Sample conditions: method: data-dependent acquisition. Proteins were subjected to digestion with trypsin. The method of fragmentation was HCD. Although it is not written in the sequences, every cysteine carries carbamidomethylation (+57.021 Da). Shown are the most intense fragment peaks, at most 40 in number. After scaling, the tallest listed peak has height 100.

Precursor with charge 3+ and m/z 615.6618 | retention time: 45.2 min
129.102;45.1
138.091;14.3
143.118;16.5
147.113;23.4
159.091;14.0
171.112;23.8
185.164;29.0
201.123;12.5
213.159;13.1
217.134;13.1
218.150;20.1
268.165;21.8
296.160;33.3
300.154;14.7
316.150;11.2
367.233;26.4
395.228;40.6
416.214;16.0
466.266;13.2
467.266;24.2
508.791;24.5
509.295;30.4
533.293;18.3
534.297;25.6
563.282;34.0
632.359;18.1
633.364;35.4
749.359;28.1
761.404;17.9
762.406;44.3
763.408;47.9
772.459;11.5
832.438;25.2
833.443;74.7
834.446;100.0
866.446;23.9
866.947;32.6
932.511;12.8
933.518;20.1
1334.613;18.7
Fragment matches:
- y1, 147.113
- y4, 416.214
- y5, 563.282
- y6, 749.359
- y11, 1334.613
- y15^2, 866.446
- b2, 171.112
- y1-H2O, 129.102
- a2, 143.118
- imm(W), 159.091
- y15^2 13C, 866.947
Leading candidate: LGIVKPWNSTWFAN(-17.03)TK, probability 0.40
Measured neutral mass: 1843.964 Da